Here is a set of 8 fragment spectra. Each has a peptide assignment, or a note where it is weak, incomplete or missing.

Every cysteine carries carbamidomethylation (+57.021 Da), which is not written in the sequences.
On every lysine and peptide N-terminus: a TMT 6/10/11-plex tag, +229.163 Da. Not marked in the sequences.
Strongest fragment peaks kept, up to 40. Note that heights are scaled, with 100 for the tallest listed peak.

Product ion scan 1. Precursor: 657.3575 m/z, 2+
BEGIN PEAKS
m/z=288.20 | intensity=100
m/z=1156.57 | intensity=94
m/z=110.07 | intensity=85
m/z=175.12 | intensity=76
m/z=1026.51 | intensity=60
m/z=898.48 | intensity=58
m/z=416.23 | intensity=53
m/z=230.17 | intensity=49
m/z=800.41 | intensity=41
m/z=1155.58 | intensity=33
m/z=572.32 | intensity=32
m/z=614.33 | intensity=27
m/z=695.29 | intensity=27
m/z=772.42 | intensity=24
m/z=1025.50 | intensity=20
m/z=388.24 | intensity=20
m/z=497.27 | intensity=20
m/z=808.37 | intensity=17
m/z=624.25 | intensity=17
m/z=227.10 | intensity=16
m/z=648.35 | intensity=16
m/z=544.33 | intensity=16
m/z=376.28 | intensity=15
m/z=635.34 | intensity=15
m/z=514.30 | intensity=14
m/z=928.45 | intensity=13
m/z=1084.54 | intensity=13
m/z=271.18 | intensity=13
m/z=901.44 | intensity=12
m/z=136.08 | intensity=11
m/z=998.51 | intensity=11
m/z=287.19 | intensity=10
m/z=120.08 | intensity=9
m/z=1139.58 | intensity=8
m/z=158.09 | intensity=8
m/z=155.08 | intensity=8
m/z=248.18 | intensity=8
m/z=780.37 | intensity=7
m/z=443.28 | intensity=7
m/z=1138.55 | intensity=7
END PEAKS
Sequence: GEPTWPELR, 0.90
Labelled peaks:
BEGIN PEAKS
m/z=288.20 | intensity=100 | ann=y2
m/z=1156.57 | intensity=94 | ann=?
m/z=110.07 | intensity=85 | ann=?
m/z=175.12 | intensity=76 | ann=y1
m/z=1026.51 | intensity=60 | ann=b7
m/z=898.48 | intensity=58 | ann=y7
m/z=416.23 | intensity=53 | ann=b2
m/z=230.17 | intensity=49 | ann=tag ion
m/z=800.41 | intensity=41 | ann=b5
m/z=1155.58 | intensity=33 | ann=?
m/z=572.32 | intensity=32 | ann=?
m/z=614.33 | intensity=27 | ann=b4
m/z=695.29 | intensity=27 | ann=?
m/z=772.42 | intensity=24 | ann=a5
m/z=1025.50 | intensity=20 | ann=?
m/z=388.24 | intensity=20 | ann=a2
m/z=497.27 | intensity=20 | ann=y4-NH3
m/z=808.37 | intensity=17 | ann=?
m/z=624.25 | intensity=17 | ann=?
m/z=227.10 | intensity=16 | ann=int EP
m/z=648.35 | intensity=16 | ann=parent-H2O²⁺
m/z=544.33 | intensity=16 | ann=?
m/z=376.28 | intensity=15 | ann=?
m/z=635.34 | intensity=15 | ann=?
m/z=514.30 | intensity=14 | ann=y4
m/z=928.45 | intensity=13 | ann=?
m/z=1084.54 | intensity=13 | ann=?
m/z=271.18 | intensity=13 | ann=y2-NH3
m/z=901.44 | intensity=12 | ann=?
m/z=136.08 | intensity=11 | ann=?
m/z=998.51 | intensity=11 | ann=a7
m/z=287.19 | intensity=10 | ann=b1
m/z=120.08 | intensity=9 | ann=?
m/z=1139.58 | intensity=8 | ann=?
m/z=158.09 | intensity=8 | ann=y1-NH3
m/z=155.08 | intensity=8 | ann=?
m/z=248.18 | intensity=8 | ann=?
m/z=780.37 | intensity=7 | ann=?
m/z=443.28 | intensity=7 | ann=?
m/z=1138.55 | intensity=7 | ann=?
END PEAKS

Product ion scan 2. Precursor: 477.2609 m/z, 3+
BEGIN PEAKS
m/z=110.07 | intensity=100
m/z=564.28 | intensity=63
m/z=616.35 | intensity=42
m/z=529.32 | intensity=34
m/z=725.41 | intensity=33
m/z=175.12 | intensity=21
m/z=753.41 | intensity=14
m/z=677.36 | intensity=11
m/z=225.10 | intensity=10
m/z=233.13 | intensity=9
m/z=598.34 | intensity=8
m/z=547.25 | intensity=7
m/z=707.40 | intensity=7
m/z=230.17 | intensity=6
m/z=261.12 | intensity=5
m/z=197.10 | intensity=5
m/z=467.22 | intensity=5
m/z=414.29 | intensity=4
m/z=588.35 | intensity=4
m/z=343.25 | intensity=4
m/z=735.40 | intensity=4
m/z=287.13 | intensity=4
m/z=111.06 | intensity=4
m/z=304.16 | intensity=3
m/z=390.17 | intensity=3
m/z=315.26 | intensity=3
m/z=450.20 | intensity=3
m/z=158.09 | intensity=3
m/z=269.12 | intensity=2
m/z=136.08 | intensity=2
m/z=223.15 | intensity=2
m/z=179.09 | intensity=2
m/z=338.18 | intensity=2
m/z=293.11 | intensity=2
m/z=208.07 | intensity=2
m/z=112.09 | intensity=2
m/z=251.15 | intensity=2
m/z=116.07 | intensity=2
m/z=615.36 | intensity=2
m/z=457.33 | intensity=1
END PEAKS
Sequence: IADSHLPYER, 0.99
Labelled peaks:
BEGIN PEAKS
m/z=110.07 | intensity=100 | ann=imm(H)
m/z=564.28 | intensity=63 | ann=y4
m/z=616.35 | intensity=42 | ann=b4
m/z=529.32 | intensity=34 | ann=b3
m/z=725.41 | intensity=33 | ann=a5
m/z=175.12 | intensity=21 | ann=y1
m/z=753.41 | intensity=14 | ann=b5
m/z=677.36 | intensity=11 | ann=y5
m/z=225.10 | intensity=10 | ann=int SH
m/z=233.13 | intensity=9 | ann=int PY-CO
m/z=598.34 | intensity=8 | ann=b4-H2O
m/z=547.25 | intensity=7 | ann=y4-NH3
m/z=707.40 | intensity=7 | ann=?
m/z=230.17 | intensity=6 | ann=tag ion
m/z=261.12 | intensity=5 | ann=int PY
m/z=197.10 | intensity=5 | ann=int SH-CO
m/z=467.22 | intensity=5 | ann=y3
m/z=414.29 | intensity=4 | ann=b2
m/z=588.35 | intensity=4 | ann=a4
m/z=343.25 | intensity=4 | ann=b1
m/z=735.40 | intensity=4 | ann=b5-H2O
m/z=287.13 | intensity=4 | ann=y2-NH3
m/z=111.06 | intensity=4 | ann=?
m/z=304.16 | intensity=3 | ann=y2
m/z=390.17 | intensity=3 | ann=int PYE
m/z=315.26 | intensity=3 | ann=a1
m/z=450.20 | intensity=3 | ann=y3-NH3
m/z=158.09 | intensity=3 | ann=y1-NH3
m/z=269.12 | intensity=2 | ann=?
m/z=136.08 | intensity=2 | ann=imm(Y)
m/z=223.15 | intensity=2 | ann=int HL-CO
m/z=179.09 | intensity=2 | ann=?
m/z=338.18 | intensity=2 | ann=int SHL
m/z=293.11 | intensity=2 | ann=int YE
m/z=208.07 | intensity=2 | ann=?
m/z=112.09 | intensity=2 | ann=imm(R-NH3)
m/z=251.15 | intensity=2 | ann=int HL
m/z=116.07 | intensity=2 | ann=?
m/z=615.36 | intensity=2 | ann=?
m/z=457.33 | intensity=1 | ann=?
END PEAKS

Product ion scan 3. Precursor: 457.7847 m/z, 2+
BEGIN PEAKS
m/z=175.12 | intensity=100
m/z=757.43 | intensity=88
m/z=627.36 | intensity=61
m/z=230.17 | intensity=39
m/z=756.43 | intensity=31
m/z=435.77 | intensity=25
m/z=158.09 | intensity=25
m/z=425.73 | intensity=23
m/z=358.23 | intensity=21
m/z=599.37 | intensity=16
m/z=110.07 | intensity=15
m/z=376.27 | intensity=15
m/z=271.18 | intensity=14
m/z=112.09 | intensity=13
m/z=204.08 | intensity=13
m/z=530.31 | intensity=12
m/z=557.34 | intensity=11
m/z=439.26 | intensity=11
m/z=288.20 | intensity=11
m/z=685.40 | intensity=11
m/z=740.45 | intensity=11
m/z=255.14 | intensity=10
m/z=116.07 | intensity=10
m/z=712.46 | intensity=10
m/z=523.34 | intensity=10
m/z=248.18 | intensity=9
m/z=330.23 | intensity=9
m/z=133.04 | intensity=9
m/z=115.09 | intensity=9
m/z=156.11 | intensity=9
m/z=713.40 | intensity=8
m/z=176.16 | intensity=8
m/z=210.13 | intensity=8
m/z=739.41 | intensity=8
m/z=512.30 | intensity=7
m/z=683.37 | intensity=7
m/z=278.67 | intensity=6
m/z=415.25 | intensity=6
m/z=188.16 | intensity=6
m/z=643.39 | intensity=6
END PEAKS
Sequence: unidentified

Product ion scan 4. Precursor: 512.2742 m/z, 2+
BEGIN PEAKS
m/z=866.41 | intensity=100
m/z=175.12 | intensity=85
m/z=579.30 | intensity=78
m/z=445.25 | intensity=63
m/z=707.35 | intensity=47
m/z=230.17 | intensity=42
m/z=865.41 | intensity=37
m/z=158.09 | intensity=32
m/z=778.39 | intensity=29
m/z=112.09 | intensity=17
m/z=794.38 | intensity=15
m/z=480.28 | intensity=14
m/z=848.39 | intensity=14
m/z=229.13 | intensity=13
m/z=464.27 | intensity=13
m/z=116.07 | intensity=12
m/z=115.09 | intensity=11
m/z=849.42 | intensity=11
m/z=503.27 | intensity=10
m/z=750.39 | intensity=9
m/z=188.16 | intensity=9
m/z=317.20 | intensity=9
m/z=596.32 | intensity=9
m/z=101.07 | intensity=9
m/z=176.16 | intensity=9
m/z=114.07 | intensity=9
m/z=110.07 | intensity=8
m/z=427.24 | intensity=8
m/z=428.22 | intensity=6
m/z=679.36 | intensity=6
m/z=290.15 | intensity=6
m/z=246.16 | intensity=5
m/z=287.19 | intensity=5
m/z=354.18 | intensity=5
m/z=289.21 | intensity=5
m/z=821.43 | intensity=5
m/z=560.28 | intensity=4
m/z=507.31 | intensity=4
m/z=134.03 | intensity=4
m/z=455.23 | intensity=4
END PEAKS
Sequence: SFDQAAR, 0.90
Labelled peaks:
BEGIN PEAKS
m/z=866.41 | intensity=100 | ann=?
m/z=175.12 | intensity=85 | ann=y1
m/z=579.30 | intensity=78 | ann=b3
m/z=445.25 | intensity=63 | ann=y4
m/z=707.35 | intensity=47 | ann=b4
m/z=230.17 | intensity=42 | ann=tag ion
m/z=865.41 | intensity=37 | ann=?
m/z=158.09 | intensity=32 | ann=y1-NH3
m/z=778.39 | intensity=29 | ann=b5
m/z=112.09 | intensity=17 | ann=imm(R-NH3)
m/z=794.38 | intensity=15 | ann=?
m/z=480.28 | intensity=14 | ann=?
m/z=848.39 | intensity=14 | ann=?
m/z=229.13 | intensity=13 | ann=y2-NH3
m/z=464.27 | intensity=13 | ann=b2
m/z=116.07 | intensity=12 | ann=?
m/z=115.09 | intensity=11 | ann=?
m/z=849.42 | intensity=11 | ann=b6
m/z=503.27 | intensity=10 | ann=parent-H2O²⁺
m/z=750.39 | intensity=9 | ann=a5
m/z=188.16 | intensity=9 | ann=?
m/z=317.20 | intensity=9 | ann=b1
m/z=596.32 | intensity=9 | ann=?
m/z=101.07 | intensity=9 | ann=imm(Q)
m/z=176.16 | intensity=9 | ann=?
m/z=114.07 | intensity=9 | ann=?
m/z=110.07 | intensity=8 | ann=?
m/z=427.24 | intensity=8 | ann=y4-H2O
m/z=428.22 | intensity=6 | ann=y4-NH3
m/z=679.36 | intensity=6 | ann=a4
m/z=290.15 | intensity=6 | ann=?
m/z=246.16 | intensity=5 | ann=y2
m/z=287.19 | intensity=5 | ann=?
m/z=354.18 | intensity=5 | ann=y6²⁺
m/z=289.21 | intensity=5 | ann=a1
m/z=821.43 | intensity=5 | ann=a6
m/z=560.28 | intensity=4 | ann=y5
m/z=507.31 | intensity=4 | ann=?
m/z=134.03 | intensity=4 | ann=?
m/z=455.23 | intensity=4 | ann=?
END PEAKS

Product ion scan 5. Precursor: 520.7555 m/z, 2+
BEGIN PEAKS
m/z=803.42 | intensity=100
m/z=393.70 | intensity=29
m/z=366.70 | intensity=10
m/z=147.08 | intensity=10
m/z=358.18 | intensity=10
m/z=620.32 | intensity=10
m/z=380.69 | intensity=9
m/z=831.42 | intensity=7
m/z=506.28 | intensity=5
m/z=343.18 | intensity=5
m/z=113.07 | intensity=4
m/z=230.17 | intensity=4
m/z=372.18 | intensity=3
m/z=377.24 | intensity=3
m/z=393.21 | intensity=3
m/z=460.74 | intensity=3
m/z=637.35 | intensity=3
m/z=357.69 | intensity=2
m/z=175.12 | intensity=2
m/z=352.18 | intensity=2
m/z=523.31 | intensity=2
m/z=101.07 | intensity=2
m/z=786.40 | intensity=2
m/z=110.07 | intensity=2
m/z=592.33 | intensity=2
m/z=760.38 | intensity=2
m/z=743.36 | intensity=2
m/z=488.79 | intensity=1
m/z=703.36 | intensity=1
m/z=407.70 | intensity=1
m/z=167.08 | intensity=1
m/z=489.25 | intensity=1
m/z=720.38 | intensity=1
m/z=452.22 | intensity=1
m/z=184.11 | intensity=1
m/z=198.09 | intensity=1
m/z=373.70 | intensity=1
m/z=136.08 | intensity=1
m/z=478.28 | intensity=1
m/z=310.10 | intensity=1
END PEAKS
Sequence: none found

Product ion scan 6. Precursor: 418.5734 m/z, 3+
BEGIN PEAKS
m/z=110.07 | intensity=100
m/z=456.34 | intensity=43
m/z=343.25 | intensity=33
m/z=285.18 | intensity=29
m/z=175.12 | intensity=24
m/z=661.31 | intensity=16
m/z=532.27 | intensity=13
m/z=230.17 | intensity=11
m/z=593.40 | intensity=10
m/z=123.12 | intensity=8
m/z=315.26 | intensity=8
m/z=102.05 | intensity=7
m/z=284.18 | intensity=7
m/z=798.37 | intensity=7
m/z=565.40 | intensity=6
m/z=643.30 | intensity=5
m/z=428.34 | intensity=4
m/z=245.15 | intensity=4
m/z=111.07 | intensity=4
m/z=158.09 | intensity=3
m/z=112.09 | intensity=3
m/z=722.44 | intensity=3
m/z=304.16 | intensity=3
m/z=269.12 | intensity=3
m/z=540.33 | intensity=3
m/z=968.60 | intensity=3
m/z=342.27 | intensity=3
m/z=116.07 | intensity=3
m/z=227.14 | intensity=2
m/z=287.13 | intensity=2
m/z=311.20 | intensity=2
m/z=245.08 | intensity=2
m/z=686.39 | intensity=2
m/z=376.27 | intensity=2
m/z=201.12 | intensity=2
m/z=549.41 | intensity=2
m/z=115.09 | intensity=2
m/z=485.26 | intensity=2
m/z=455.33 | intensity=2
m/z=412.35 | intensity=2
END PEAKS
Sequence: ILHEDLER, 0.95
Labelled peaks:
BEGIN PEAKS
m/z=110.07 | intensity=100 | ann=imm(H)
m/z=456.34 | intensity=43 | ann=b2
m/z=343.25 | intensity=33 | ann=b1
m/z=285.18 | intensity=29 | ann=?
m/z=175.12 | intensity=24 | ann=y1
m/z=661.31 | intensity=16 | ann=y5
m/z=532.27 | intensity=13 | ann=y4
m/z=230.17 | intensity=11 | ann=tag ion
m/z=593.40 | intensity=10 | ann=b3
m/z=123.12 | intensity=8 | ann=?
m/z=315.26 | intensity=8 | ann=a1
m/z=102.05 | intensity=7 | ann=imm(E)
m/z=284.18 | intensity=7 | ann=?
m/z=798.37 | intensity=7 | ann=y6
m/z=565.40 | intensity=6 | ann=a3
m/z=643.30 | intensity=5 | ann=y5-H2O
m/z=428.34 | intensity=4 | ann=a2
m/z=245.15 | intensity=4 | ann=?
m/z=111.07 | intensity=4 | ann=imm(H) 13C
m/z=158.09 | intensity=3 | ann=y1-NH3
m/z=112.09 | intensity=3 | ann=imm(R-NH3)
m/z=722.44 | intensity=3 | ann=b4
m/z=304.16 | intensity=3 | ann=y2
m/z=269.12 | intensity=3 | ann=?
m/z=540.33 | intensity=3 | ann=?
m/z=968.60 | intensity=3 | ann=?
m/z=342.27 | intensity=3 | ann=?
m/z=116.07 | intensity=3 | ann=?
m/z=227.14 | intensity=2 | ann=?
m/z=287.13 | intensity=2 | ann=y2-NH3
m/z=311.20 | intensity=2 | ann=?
m/z=245.08 | intensity=2 | ann=int ED
m/z=686.39 | intensity=2 | ann=?
m/z=376.27 | intensity=2 | ann=?
m/z=201.12 | intensity=2 | ann=?
m/z=549.41 | intensity=2 | ann=?
m/z=115.09 | intensity=2 | ann=?
m/z=485.26 | intensity=2 | ann=?
m/z=455.33 | intensity=2 | ann=?
m/z=412.35 | intensity=2 | ann=?
END PEAKS

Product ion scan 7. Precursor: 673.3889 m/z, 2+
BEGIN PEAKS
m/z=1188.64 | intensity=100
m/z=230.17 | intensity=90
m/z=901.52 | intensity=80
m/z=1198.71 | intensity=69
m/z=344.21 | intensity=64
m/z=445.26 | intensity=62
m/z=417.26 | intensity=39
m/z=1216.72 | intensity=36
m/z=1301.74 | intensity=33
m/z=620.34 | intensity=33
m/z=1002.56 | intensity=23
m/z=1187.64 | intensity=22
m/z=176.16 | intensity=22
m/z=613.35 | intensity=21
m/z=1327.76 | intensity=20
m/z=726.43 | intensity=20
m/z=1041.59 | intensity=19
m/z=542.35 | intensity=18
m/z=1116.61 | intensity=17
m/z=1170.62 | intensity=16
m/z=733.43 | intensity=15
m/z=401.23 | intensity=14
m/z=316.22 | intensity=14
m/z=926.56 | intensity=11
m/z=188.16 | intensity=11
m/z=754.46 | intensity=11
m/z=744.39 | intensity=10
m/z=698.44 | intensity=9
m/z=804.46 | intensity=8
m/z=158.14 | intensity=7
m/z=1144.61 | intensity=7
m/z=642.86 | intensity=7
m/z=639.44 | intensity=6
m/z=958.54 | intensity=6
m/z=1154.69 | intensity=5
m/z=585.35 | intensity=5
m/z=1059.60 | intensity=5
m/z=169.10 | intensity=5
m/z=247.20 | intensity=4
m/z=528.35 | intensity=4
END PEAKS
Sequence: NTPAIKDE, 0.99
Labelled peaks:
BEGIN PEAKS
m/z=1188.64 | intensity=100 | ann=?
m/z=230.17 | intensity=90 | ann=tag ion
m/z=901.52 | intensity=80 | ann=y6
m/z=1198.71 | intensity=69 | ann=b7
m/z=344.21 | intensity=64 | ann=b1
m/z=445.26 | intensity=62 | ann=b2
m/z=417.26 | intensity=39 | ann=a2
m/z=1216.72 | intensity=36 | ann=?
m/z=1301.74 | intensity=33 | ann=?
m/z=620.34 | intensity=33 | ann=y3
m/z=1002.56 | intensity=23 | ann=y7
m/z=1187.64 | intensity=22 | ann=?
m/z=176.16 | intensity=22 | ann=?
m/z=613.35 | intensity=21 | ann=b4
m/z=1327.76 | intensity=20 | ann=?
m/z=726.43 | intensity=20 | ann=b5
m/z=1041.59 | intensity=19 | ann=?
m/z=542.35 | intensity=18 | ann=b6²⁺
m/z=1116.61 | intensity=17 | ann=?
m/z=1170.62 | intensity=16 | ann=?
m/z=733.43 | intensity=15 | ann=y4
m/z=401.23 | intensity=14 | ann=?
m/z=316.22 | intensity=14 | ann=a1
m/z=926.56 | intensity=11 | ann=?
m/z=188.16 | intensity=11 | ann=?
m/z=754.46 | intensity=11 | ann=int PAIKD
m/z=744.39 | intensity=10 | ann=?
m/z=698.44 | intensity=9 | ann=a5
m/z=804.46 | intensity=8 | ann=y5
m/z=158.14 | intensity=7 | ann=?
m/z=1144.61 | intensity=7 | ann=?
m/z=642.86 | intensity=7 | ann=?
m/z=639.44 | intensity=6 | ann=int PAIK
m/z=958.54 | intensity=6 | ann=?
m/z=1154.69 | intensity=5 | ann=?
m/z=585.35 | intensity=5 | ann=a4
m/z=1059.60 | intensity=5 | ann=?
m/z=169.10 | intensity=5 | ann=int PA
m/z=247.20 | intensity=4 | ann=?
m/z=528.35 | intensity=4 | ann=?
END PEAKS

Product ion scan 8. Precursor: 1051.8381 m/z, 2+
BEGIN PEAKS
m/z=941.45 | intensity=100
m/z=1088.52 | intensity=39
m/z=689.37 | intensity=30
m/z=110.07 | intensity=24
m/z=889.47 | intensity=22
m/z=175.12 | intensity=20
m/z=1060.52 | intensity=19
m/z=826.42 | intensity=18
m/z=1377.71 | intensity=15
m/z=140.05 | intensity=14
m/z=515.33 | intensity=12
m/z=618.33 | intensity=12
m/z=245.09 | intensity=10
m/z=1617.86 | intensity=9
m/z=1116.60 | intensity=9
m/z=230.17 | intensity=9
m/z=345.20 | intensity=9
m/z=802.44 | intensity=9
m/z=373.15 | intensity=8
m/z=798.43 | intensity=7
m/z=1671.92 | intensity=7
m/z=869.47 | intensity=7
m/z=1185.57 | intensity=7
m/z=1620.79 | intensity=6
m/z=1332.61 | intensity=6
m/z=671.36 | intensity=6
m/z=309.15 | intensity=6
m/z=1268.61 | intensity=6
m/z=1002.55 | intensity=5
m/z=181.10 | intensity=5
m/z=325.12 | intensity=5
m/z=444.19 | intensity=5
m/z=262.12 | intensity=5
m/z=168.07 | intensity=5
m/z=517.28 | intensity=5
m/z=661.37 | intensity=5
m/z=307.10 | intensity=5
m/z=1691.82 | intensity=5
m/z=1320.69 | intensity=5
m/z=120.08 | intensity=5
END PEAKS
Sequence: unidentified

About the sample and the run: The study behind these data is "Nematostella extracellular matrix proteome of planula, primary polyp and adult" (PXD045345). Source species: Nematostella vectensis. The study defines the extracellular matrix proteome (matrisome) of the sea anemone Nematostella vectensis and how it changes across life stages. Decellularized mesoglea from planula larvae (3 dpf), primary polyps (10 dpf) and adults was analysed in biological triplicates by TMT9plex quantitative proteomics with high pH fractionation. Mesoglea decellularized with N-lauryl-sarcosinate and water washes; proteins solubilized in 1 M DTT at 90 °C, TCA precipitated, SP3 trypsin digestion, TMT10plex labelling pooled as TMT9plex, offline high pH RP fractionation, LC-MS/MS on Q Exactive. Peptides were produced with trypsin as the protease. The spectra were recorded on Q Exactive.